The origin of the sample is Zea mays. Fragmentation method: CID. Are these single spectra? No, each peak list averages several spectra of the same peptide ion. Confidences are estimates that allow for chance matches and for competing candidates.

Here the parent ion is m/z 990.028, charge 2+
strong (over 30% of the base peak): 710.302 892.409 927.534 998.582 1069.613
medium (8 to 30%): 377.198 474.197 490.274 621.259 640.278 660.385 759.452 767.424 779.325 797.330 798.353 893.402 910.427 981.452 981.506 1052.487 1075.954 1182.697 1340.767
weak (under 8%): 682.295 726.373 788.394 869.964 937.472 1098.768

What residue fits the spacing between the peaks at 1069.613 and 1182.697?
Difference 113.084, in line with leucine or isoleucine (L/I) (residue mass 113.084).

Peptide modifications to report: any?
No, nothing to report.

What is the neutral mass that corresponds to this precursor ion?
Subtract 1.00728 from the m/z and multiply the result by 2: 1978.041 Da.

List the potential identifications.
AFEGSFASLAAPAVGLITEK
Probability correct: 99%

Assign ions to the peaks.
y3 at 377.198 | b5-H2O at 474.197 | y4 at 490.274 | b6-H2O at 621.259 | y6 at 660.385 | b7 at 710.302 | y7 at 759.452 | b8-H2O at 779.325 | b8 at 797.330 | b9-H2O at 892.409 | b9-H2O iso1 at 893.402 | b9 at 910.427 | y9 at 927.534 | b10 at 981.452 | p-NH3^2+ at 981.506 | y10 at 998.582 | b11 at 1052.487 | y11 at 1069.613 | y12 at 1182.697 | y14 at 1340.767

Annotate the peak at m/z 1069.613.
The ion at m/z 1069.613 is y11, corresponding to the last 11 residues (AAPAVGLITEK), charge 1+.

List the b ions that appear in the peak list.
b7, b8, b9, b10 and b11.

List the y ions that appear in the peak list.
y3, y4, y6, y7, y9, y10, y11, y12 and y14.